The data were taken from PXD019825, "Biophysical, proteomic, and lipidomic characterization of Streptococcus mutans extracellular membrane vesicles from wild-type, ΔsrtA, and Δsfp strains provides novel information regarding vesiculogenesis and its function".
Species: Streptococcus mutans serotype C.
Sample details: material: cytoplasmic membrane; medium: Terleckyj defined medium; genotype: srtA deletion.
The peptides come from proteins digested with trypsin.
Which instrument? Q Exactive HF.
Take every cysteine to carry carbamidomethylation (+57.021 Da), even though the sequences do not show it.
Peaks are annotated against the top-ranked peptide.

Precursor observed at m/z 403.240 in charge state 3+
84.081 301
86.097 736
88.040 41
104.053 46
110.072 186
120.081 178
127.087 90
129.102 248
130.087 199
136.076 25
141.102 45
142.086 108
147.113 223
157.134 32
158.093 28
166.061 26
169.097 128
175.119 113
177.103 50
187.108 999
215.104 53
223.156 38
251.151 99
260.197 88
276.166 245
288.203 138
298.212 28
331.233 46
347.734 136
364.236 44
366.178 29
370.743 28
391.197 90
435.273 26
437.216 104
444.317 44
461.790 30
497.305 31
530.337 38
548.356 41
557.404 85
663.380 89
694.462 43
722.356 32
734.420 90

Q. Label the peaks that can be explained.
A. 147.113 (y1), 260.197 (y2), 331.233 (y3), 444.317 (y4), 557.404 (y5), 694.462 (y6), 347.734 (y6²⁺), 461.790 (y8²⁺), 497.305 (y9²⁺), 215.104 (b2), 129.102 (y1-H2O), 130.087 (y1-NH3), 88.040 (a1), 187.108 (a2), 223.156 (internal IH-CO), 251.151 (internal IH), 298.212 (internal ILA), 364.236 (internal IHI), 366.178 (internal DIH), 435.273 (internal HILA), 437.216 (internal ADIH), 84.081 (Imm-K-NH3), 86.097 (Imm-L/I), 110.072 (Imm-H)

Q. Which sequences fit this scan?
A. DVADIHILALK, 0.99

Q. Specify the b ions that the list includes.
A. b2.

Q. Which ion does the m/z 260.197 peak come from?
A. The peak at m/z 260.197 is y2: the last 2 residues (LK), charge 1+.